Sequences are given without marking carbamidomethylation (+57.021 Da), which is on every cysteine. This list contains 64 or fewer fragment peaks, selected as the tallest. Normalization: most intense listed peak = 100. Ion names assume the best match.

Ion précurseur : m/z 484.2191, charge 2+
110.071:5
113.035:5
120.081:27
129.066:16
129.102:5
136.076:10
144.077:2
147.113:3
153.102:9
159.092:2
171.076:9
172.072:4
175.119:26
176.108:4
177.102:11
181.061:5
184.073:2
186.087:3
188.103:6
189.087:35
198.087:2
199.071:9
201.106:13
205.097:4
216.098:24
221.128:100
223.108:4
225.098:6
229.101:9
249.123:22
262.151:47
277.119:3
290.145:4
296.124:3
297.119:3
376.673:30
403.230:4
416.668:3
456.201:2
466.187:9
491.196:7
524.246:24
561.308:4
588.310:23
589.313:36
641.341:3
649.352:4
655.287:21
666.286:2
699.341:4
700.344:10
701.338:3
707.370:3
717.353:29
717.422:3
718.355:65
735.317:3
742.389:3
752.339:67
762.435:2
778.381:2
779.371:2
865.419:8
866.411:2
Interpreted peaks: 175.12 -> y1; 262.15 -> y2; 524.25 -> y4; 655.29 -> y5; 752.34 -> y6; 376.67 -> y6++; 216.10 -> b2; 735.32 -> y6-NH3; 198.09 -> b2-H2O; 199.07 -> b2-NH3; 296.12 -> b3-NH3; 188.10 -> a2; 491.20 -> int PMFD; 120.08 -> imm F
Peptide candidates:
  TNPMFDSR (confidence 98%)
Elemental formula: C40H62N12O14S; Explained intensity: 36%; Backbone bonds with an ion: 5 of 7; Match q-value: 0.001; Protein's organism: Phaffia rhodozyma; Neutral mass: 966.424 Da; Order not shown by the fragments: T1-N2, F5-D6

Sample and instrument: The biological material was derived from Phaffia rhodozyma. Experimental condition: strain: CBS 6938; material: cells; time: 12 h culture; extract: K-ε-GG ubiquitin remnant peptide enrichment. The protease used was trypsin. MS2 spectra: HCD, acquired on Q Exactive HF-X.